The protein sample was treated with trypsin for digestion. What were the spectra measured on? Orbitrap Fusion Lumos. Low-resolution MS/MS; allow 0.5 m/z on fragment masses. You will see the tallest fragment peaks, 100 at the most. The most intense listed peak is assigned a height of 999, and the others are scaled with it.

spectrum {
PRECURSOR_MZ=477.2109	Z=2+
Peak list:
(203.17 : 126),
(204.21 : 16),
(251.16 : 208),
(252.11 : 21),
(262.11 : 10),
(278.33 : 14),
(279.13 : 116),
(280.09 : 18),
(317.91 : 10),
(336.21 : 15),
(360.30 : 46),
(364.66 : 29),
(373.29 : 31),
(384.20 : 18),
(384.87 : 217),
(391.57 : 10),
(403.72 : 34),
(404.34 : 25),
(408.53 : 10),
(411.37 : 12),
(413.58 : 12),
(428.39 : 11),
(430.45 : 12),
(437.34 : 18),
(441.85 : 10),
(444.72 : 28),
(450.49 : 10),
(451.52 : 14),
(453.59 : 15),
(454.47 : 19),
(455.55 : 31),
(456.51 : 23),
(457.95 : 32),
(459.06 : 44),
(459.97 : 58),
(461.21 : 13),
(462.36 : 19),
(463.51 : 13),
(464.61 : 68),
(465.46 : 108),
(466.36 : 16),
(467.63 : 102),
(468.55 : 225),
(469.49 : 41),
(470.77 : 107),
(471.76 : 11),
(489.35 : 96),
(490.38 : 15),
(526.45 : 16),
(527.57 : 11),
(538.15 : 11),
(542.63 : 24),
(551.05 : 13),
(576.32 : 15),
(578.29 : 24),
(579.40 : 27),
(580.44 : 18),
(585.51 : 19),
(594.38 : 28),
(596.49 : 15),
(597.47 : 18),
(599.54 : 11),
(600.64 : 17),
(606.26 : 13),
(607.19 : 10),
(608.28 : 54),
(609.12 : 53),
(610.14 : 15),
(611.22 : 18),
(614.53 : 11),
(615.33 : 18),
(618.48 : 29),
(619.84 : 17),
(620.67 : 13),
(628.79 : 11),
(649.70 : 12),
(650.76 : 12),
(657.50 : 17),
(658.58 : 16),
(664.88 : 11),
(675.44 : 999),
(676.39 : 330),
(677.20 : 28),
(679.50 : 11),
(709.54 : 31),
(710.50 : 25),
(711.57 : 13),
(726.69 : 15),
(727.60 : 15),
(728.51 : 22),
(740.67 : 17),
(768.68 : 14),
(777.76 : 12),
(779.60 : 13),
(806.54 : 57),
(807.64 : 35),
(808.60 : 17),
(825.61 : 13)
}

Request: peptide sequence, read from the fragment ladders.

The neutral mass is 952.407 Da for the 2+ precursor at m/z 477.2109.

y series from the C-terminal end, starting value H2O + H+ (19.018):
y ion 360.30: +341.28 = a gap of unknown composition
y ion 489.35: +129.05 = E
y ion 618.48: +129.13 = E
y ion 675.44: +56.96 = G
y ion 806.54: +131.10 = M
MH+ exceeds the last y ion by 146.87, corresponding to F

In the b series, reading runs from the N-terminus and begins at a proton (1.007):
b2 279.13: +278.12 = a gap consistent with D + Y, or F + M, or M + M(+15.99)
b ion 465.46: +186.33 = a gap consistent with W, or A + D, or E + G, or S + V
b ion 594.38: +128.92 = E
Between the last b ion and the whole peptide (MH+ - H2O): 341.02 = a gap of unknown composition

What the steps support is FMGEE[341.28]; they leave the rest open.

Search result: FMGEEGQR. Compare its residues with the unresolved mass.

GQR weighs 341.181, for the gap of 341.28.
The whole peptide comes to 952.407 Da, against 952.407 measured.

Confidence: 0.99
Peaks accounted for: 360.30: y3 | 489.35: y4 | 618.48: y5 | 675.44: y6 | 806.54: y7 | 279.13: b2 | 465.46: b4 | 594.38: b5 | 251.16: a2 | 468.55: parent-H2O++ | 466.36: b4 13C | 490.38: y4 13C | 676.39: y6 13C | 807.64: y7 13C